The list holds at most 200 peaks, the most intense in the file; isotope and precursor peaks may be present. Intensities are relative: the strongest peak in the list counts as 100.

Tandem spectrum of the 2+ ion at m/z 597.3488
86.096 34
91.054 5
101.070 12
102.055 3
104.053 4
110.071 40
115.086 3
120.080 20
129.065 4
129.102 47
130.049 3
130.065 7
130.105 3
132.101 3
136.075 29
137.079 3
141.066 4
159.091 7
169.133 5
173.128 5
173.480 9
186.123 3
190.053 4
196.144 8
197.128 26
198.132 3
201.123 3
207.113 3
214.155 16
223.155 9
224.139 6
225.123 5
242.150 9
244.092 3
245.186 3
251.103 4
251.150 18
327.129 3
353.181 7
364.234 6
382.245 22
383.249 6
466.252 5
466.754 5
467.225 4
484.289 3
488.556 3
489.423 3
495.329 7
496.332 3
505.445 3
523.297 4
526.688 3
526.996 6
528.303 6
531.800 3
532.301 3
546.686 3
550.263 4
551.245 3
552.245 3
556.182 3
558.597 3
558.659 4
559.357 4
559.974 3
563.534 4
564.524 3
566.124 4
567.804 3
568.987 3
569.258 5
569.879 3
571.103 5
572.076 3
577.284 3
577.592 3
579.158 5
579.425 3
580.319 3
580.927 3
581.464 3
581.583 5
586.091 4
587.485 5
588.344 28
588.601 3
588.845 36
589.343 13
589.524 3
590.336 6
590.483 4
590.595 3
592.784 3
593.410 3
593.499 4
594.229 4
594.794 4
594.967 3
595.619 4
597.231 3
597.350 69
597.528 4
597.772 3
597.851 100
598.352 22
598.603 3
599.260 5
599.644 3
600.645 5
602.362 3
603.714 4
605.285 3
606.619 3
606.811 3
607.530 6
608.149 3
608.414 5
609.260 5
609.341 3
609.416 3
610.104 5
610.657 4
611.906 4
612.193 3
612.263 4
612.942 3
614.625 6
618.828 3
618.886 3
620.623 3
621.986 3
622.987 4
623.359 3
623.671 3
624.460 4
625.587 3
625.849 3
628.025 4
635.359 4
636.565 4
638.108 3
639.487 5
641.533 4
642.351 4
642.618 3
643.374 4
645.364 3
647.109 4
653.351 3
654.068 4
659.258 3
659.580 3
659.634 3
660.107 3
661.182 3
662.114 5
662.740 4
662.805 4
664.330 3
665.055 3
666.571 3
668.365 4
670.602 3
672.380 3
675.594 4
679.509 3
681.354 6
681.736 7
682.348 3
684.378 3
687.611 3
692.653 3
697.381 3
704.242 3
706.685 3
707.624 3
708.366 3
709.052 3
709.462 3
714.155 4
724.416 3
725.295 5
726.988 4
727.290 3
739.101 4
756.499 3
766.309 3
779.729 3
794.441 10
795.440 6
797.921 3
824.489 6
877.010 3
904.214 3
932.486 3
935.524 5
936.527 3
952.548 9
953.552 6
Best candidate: QLQDTLIHLI - very high
Modified residues: none
Chemical formula: C54H92N14O16
Monoisotopic mass: 1192.6816 Da
Intensity explained: 43%
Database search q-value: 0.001
Measured neutral mass: 1192.683 Da
Explained peaks:
597.851 → prec++ isotope
597.350 → prec++
110.071 → imm(H)
588.845 → prec-H2O++ isotope
86.096 → imm(L/I)
588.344 → prec-H2O++
382.245 → y3
598.352 → prec++ 2nd isotope
214.155 → a2
589.343 → prec-H2O++ 2nd isotope
101.070 → a1
794.441 → b7-H2O
952.548 → y8
242.150 → b2
353.181 → b3-NH3
495.329 → y4
953.552 → y8 isotope
824.489 → y7
383.249 → y3 isotope
681.354 → b6-H2O
224.139 → b2-H2O
364.234 → y3-H2O
795.440 → b7-H2O isotope
569.258 → b5-NH3
466.252 → b8-H2O++
225.123 → b2-NH3
466.754 → b8-H2O++ isotope
935.524 → y8-NH3
608.414 → y5
467.225 → b4-H2O
609.416 → y5 isotope
532.301 → b9++ isotope
932.486 → b8-NH3
245.186 → y2
496.332 → y4 isotope
936.527 → y8-NH3 isotope
132.101 → y1
709.462 → y6
531.800 → b9++

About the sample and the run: Species sampled: Homo sapiens. The sample: run type: fraction series; strain: SK-N-MC expressing HLA-A*02:01; material: cells; health: Ewing sarcoma; treatment: interferon gamma; dose: 100 IU/mL; time: 24 h; extract: HLA class I peptides (bb7.2 immunoprecipitation); fraction: 6. The peptides were not produced by a protease digestion step. Run on Orbitrap Fusion, fragmented with HCD.